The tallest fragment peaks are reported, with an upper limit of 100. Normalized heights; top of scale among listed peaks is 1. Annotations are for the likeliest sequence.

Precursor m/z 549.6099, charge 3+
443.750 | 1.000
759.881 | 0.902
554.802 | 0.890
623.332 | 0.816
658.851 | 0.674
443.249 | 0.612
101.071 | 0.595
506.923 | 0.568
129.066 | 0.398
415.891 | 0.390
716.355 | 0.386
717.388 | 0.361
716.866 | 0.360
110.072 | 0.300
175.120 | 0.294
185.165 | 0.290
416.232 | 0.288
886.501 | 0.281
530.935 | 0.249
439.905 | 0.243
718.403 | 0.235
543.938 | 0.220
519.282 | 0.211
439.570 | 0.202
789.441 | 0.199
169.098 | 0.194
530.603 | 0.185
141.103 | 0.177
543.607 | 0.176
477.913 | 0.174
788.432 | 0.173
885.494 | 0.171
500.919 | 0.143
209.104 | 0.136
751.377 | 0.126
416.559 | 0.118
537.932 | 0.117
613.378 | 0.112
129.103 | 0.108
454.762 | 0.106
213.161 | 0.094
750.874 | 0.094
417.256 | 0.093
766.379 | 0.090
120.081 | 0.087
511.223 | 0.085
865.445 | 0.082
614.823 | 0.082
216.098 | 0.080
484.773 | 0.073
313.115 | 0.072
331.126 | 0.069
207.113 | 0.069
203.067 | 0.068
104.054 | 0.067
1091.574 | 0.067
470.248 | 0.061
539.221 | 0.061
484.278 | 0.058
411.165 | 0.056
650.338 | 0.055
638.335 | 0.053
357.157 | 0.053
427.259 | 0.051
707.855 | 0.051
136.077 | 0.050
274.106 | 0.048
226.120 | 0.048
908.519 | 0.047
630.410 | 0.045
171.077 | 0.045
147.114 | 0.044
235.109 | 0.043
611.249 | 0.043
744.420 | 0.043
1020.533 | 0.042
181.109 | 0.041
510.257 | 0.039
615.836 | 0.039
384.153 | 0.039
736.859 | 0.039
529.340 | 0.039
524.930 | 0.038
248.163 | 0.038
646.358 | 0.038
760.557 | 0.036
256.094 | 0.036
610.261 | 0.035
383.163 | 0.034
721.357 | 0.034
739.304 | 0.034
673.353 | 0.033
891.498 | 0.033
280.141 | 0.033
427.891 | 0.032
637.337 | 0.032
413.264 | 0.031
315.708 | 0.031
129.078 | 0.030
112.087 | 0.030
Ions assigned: 175.120 [y1], 630.410 [y5], 315.708 [y5^2+], 908.519 [y7], 454.762 [y7^2+], 519.282 [y8^2+], 554.802 [y9^2+], 623.332 [y10^2+], 658.851 [y11^2+], 477.913 [y12^3+], 759.881 [y13^2+], 506.923 [y13^3+], 530.603 [y14^3+], 129.066 [b2], 216.098 [b3], 331.126 [b4], 539.221 [b6], 610.261 [b7], 739.304 [b8], 736.859 [b14^2+], 413.264 [y3-17], 613.378 [y5-17], 744.420 [y6-17], 891.498 [y7-17], 1020.533 [y8-17], 1091.574 [y9-17], 614.823 [y10-17^2+], 650.338 [y11-17^2+], 707.855 [y12-17^2+], 750.874 [y13-18^2+], 313.115 [b4-18], 384.153 [b5-18], 101.071 [a2], 543.607 [precursor-18^3+], 543.938 [precursor-17^3+], 181.109 [internal-AH-28], 185.165 [internal-LV-28], 203.067 [internal-SD], 209.104 [internal-AH], 213.161 [internal-LV], 256.094 [internal-ASD-18], 274.106 [internal-ASD], 280.141 [internal-AHA], 411.165 [internal-SDAH], 104.054 [imm. M], 110.072 [imm. H], 112.087 [imm. R-17], 120.081 [imm. F], 530.935 [y14^3+ isotope], 751.377 [y13-18^2+ isotope]
First choice: GASDAHAEFMSLVRR
Posterior probability: 99%
Molecular formula: C69H111N23O22S | Calculated mass: 1645.7995 Da | Error: +5.1 ppm | Bond coverage: 10 of 14

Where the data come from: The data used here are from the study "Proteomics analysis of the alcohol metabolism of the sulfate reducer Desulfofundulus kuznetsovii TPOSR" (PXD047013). The sample was obtained from Desulfofundulus sp. TPOSR. Conditions of this sample: strain: TPOSR (DSM 110707); genome: GCF_011393055.1; material: cells; treatment: lactate (20 mM) as electron donor; time: mid-exponential phase. Proteins were subjected to digestion with trypsin. Acquired on Orbitrap Exploris 480 with HCD.